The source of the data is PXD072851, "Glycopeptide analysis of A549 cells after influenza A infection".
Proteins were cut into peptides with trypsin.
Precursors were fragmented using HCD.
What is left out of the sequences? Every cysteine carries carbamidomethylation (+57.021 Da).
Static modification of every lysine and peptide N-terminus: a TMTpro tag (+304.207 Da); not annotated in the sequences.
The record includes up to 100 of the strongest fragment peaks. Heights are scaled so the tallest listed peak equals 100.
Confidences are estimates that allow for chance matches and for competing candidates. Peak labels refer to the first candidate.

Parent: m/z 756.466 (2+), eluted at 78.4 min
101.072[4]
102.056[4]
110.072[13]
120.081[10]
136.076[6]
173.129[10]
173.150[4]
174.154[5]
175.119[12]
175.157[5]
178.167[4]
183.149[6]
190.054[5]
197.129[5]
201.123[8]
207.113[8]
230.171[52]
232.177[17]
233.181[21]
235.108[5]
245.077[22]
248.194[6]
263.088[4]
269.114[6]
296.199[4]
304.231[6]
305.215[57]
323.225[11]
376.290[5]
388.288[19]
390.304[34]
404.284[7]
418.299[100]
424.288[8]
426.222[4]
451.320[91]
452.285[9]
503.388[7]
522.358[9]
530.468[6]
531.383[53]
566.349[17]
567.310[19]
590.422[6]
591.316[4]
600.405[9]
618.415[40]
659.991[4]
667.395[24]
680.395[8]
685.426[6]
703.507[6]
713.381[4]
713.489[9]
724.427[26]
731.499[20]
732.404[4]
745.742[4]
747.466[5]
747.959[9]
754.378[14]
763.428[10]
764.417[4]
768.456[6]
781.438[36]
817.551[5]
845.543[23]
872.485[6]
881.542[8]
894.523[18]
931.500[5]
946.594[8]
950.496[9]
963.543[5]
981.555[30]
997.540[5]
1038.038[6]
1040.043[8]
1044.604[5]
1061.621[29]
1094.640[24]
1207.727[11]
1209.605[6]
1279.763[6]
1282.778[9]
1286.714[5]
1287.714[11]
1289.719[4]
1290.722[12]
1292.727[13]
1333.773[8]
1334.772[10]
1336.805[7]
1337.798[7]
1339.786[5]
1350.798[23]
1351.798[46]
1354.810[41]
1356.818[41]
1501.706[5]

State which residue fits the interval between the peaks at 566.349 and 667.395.
The gap amounts to 101.046; the matching residue is threonine (T) at residue mass 101.048.

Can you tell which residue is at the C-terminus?
Lysine, i.e. K.

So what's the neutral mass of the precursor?
First m/z − 1.00728, then × 2: 1510.917 Da.

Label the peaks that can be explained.
451.32: y1 +K
566.35: y2 +D
667.40: y3 +T
781.44: y4 +N
894.52: y5 +L
981.56: y6 +S
1094.64: y7 +L
418.30: b1 +L
531.38: b2 +L
618.42: b3 +S
731.50: b4 +L
845.54: b5 +N
946.59: b6 +T
1061.62: b7 +D
763.43: y4-H2O
764.42: y4-NH3
963.54: y6-H2O
600.41: b3-H2O
713.49: b4-H2O
390.30: a1
503.39: a2
590.42: a3
703.51: a4
817.55: a5
747.47: p-H2O(2+)
747.96: p-NH3(2+)
173.13: int(LS-CO)
201.12: int(LS)
305.22: intact tag

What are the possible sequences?
LLSLNTDK
Confidence: 0.99

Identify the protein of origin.
Coiled-coil domain-containing protein 186 (CCDC186, Q7Z3E2, Homo sapiens), residues 44 to 51.

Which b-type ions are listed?
b1, b2, b3, b4, b5, b6 and b7.